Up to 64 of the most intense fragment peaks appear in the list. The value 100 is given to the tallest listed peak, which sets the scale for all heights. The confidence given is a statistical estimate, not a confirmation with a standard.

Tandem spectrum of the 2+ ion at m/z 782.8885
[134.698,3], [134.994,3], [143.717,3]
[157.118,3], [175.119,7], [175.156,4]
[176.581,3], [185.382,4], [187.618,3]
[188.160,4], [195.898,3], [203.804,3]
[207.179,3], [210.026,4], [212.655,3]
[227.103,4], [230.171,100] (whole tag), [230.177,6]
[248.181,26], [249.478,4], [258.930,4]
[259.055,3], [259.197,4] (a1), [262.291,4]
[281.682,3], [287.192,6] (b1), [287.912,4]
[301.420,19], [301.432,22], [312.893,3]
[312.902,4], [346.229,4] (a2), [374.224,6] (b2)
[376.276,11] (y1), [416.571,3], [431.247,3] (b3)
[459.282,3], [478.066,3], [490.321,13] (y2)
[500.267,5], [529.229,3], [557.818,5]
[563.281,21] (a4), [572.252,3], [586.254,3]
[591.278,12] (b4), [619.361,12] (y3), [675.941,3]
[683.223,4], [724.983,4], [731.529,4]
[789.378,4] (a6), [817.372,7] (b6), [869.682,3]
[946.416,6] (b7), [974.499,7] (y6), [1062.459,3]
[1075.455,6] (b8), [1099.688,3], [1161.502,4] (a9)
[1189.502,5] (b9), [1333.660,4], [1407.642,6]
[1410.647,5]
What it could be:
1. (tmt)-GSGC(cam)PEEENK(tmt) (confidence 99%)
Formula: C58[13C]8H107N15[15N]2O24S
Monoisotopic mass: 1563.7605 Da
Mass error: +1.3 ppm
Intensity explained: 50%
Backbone bonds with an ion: 8 of 9
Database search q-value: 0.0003
From protein: Glutamate receptor ionotropic, kainate 3 (Grik3, B1AS29)
Protein positions: 802-811
Taxon: Mus musculus
Measured neutral mass: 1563.762 Da
Order taken from the database: P5-E6

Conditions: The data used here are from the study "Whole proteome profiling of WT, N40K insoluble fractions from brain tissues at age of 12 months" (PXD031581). organism=Mus musculus. Sample conditions: run type: fraction series; material: hippocampus; time: 12 months of age; extract: RIPA-insoluble fraction (8 M urea, 2% SDS); tmt mix: wild type and N40K transgenic; fraction: 15. Digestion of the proteins employed trypsin. Precursors were fragmented using HCD; instrument: Q Exactive HF.